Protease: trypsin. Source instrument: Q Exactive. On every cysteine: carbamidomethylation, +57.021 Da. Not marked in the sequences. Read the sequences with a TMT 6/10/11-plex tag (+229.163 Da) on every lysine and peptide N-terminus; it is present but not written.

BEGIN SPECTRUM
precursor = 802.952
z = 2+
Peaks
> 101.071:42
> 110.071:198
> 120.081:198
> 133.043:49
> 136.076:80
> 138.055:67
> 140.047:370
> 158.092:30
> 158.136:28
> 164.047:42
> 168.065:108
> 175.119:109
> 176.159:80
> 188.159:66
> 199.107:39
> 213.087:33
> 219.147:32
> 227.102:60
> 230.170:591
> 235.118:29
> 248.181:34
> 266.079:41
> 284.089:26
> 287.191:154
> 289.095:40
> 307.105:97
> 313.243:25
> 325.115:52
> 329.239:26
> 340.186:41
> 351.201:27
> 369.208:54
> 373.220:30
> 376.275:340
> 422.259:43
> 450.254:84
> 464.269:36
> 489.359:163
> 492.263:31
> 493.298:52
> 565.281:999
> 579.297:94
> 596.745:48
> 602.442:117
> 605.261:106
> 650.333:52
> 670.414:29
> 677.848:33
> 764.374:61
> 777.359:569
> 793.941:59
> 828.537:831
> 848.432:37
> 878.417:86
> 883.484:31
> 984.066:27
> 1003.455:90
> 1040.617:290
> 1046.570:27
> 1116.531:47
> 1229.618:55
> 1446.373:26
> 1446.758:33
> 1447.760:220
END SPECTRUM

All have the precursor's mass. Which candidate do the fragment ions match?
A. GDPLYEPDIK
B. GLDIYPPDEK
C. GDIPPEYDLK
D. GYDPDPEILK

Choose D, GYDPDPEILK. For the b and y ions, the match counts are 5 for A, 3 for B, 5 for C and 12 for D.

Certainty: 0.99
Fragment assignments: imm. Y = 136.076 | int. PE-CO = 199.107 | int. DP = 213.087 | int. PE = 227.102 | cleaved tag = 230.170 | b(1)+ = 287.191 | int. PEI = 340.186 | y(1)+ = 376.275 | a(2)+ = 422.259 | b(2)+ = 450.254 | y(2)+ = 489.359 | b(3)+ = 565.281 | y(3)+ = 602.442 | b(5)+ = 777.359 | parent-H2O++ = 793.941 | y(5)+ = 828.537 | b(7)+ = 1003.455 | y(7)+ = 1040.617 | b(8)+ = 1116.531 | b(9)+ = 1229.618